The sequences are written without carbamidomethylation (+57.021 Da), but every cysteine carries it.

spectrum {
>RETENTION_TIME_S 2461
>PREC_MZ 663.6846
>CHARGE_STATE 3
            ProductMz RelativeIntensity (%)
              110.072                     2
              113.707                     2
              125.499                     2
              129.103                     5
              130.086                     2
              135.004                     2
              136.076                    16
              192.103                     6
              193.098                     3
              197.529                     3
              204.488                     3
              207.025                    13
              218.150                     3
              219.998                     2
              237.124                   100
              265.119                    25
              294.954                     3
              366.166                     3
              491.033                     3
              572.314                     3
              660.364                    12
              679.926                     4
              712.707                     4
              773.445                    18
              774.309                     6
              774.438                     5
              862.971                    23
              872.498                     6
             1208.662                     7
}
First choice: TYTSQSIHQAVIAEQ(deam)LAK
Assignment confidence: 0.90
Not ruled out: none
PTMs: deamidation on Q15; Chemical formula: C87H141N23O30; Calculated monoisotopic mass: 1988.0215 Da; Precursor mass error: +5.3 ppm; Intensity explained: 78%; Residues whose order the peaks leave open: T1-Y2, S4-I7, H8-A10, A13-L16, A17-K18
Peaks accounted for: 218.150 is y2 | 660.364 is y6 | 773.445 is y7 | 872.498 is y8 | 1208.662 is y11 | 862.971 is y16^2 | 265.119 is b2 | 366.166 is b3 | 129.103 is y1-H2O | 130.086 is y1-NH3 | 237.124 is a2 | 110.072 is imm(H) | 136.076 is imm(Y)

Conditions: Sample species: Homo sapiens. The protein sample was treated with trypsin for digestion. The method of fragmentation was HCD.